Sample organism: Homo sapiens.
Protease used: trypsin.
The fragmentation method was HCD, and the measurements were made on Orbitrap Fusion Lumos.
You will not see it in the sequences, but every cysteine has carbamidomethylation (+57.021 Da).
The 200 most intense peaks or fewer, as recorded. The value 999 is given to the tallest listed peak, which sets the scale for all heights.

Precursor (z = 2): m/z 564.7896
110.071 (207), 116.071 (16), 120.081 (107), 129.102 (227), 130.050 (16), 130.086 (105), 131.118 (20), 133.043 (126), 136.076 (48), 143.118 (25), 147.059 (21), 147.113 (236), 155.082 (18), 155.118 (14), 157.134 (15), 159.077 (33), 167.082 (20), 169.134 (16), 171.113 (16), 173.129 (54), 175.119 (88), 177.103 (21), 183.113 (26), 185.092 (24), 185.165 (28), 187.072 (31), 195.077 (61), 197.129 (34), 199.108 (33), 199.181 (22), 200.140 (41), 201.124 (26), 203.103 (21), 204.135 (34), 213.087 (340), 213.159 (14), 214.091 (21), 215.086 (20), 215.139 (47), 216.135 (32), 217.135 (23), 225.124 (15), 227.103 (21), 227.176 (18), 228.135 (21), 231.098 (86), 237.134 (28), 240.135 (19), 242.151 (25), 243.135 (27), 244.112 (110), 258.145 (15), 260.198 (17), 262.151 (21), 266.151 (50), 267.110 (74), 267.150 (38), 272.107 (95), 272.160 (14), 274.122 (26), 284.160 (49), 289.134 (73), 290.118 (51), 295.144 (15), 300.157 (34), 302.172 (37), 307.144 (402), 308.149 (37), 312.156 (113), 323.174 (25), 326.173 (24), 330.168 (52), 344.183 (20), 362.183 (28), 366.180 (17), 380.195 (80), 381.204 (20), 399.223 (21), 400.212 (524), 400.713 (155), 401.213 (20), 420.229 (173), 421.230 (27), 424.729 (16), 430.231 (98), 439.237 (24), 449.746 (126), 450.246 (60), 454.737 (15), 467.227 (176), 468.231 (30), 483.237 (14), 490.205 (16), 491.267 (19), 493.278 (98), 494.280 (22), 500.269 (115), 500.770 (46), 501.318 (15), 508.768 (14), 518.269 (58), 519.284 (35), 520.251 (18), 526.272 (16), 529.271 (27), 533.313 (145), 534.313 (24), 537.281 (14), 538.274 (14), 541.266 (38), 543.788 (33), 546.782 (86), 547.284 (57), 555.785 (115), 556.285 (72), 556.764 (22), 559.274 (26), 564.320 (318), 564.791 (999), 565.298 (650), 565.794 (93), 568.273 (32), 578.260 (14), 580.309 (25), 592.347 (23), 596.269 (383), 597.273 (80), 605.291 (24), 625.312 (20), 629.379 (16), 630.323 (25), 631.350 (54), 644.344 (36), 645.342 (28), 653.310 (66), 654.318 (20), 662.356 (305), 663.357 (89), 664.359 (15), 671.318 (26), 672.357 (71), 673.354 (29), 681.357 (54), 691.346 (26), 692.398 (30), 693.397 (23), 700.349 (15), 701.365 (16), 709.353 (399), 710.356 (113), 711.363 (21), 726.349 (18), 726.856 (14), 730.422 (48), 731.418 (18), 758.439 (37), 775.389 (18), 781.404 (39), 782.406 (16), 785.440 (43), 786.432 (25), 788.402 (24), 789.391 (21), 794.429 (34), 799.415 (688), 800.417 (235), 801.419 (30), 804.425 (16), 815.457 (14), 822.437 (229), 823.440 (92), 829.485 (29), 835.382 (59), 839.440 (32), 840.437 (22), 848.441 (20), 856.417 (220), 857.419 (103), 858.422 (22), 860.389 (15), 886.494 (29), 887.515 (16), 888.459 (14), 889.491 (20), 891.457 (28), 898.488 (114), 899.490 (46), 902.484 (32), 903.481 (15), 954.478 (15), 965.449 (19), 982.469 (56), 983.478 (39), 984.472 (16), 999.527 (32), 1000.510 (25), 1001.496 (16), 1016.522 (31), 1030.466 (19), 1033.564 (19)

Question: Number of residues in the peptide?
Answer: 9 amino acid residues.

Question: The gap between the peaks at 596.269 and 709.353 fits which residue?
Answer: The gap equals 113.084 and corresponds to leucine or isoleucine (L/I), which has a residue mass of 113.084.

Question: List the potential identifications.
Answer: (ac)-STVHEILCK
Probability correct: 99%

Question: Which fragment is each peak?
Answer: 110.071 = H immonium, 129.102 = y1-H2O, 130.050 = b1, 130.086 = y1-NH3, 133.043 = C(cam) immonium, 147.113 = y1, 173.129 = internal TV-CO, 183.113 = internal TV-H2O, 199.181 = internal IL-CO, 201.124 = internal TV, 203.103 = a2, 213.087 = b2-H2O, 214.091 = b2-H2O 13C, 215.139 = internal EI-CO, 225.124 = internal EI-H2O, 227.176 = internal IL, 231.098 = b2, 237.134 = internal VH, 243.135 = internal EI, 267.110 = internal HE, 274.122 = internal LC, 289.134 = y2-H2O, 290.118 = y2-NH3, 302.172 = a3, 307.144 = y2, 308.149 = y2 13C, 312.156 = b3-H2O, 330.168 = b3, 362.183 = internal HEI-H2O, 366.180 = internal VHE, 380.195 = internal HEI, 400.212 = y6²⁺, 400.713 = y6²⁺ 13C, 401.213 = y6²⁺ 13C2, 420.229 = y3, 421.230 = y3 13C, 449.746 = y7²⁺, 450.246 = y7²⁺ 13C, 467.227 = b4, 468.231 = b4 13C, 491.267 = y8-H2O²⁺, 493.278 = internal HEIL, 494.280 = internal HEIL 13C, 500.269 = y8²⁺, 500.770 = y8²⁺ 13C, 533.313 = y4, 534.313 = y4 13C, 555.785 = parent-H2O²⁺, 556.285 = parent-H2O²⁺ 13C, 564.791 = parent²⁺, 565.298 = parent²⁺ 13C, 568.273 = a5, 578.260 = b5-H2O, 596.269 = b5, 597.273 = b5 13C, 644.344 = y5-H2O, 645.342 = y5-H2O 13C, 662.356 = y5, 663.357 = y5 13C, 664.359 = y5 13C2, 681.357 = a6, 691.346 = b6-H2O, 709.353 = b6, 710.356 = b6 13C, 711.363 = b6 13C2, 781.404 = y6-H2O, 782.406 = y6-H2O 13C, 799.415 = y6, 800.417 = y6 13C, 801.419 = y6 13C2, 804.425 = b7-H2O, 822.437 = b7, 823.440 = b7 13C, 898.488 = y7, 899.490 = y7 13C, 954.478 = a8, 982.469 = b8, 983.478 = b8 13C, 999.527 = y8

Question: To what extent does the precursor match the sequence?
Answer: Theoretical m/z 564.7895; mass error +0.1 ppm.

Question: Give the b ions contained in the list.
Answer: b1, b2, b3, b4, b5, b6, b7 and b8.

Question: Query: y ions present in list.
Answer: y1, y2, y3, y4, y5, y6, y7 and y8.

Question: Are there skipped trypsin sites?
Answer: No site was missed.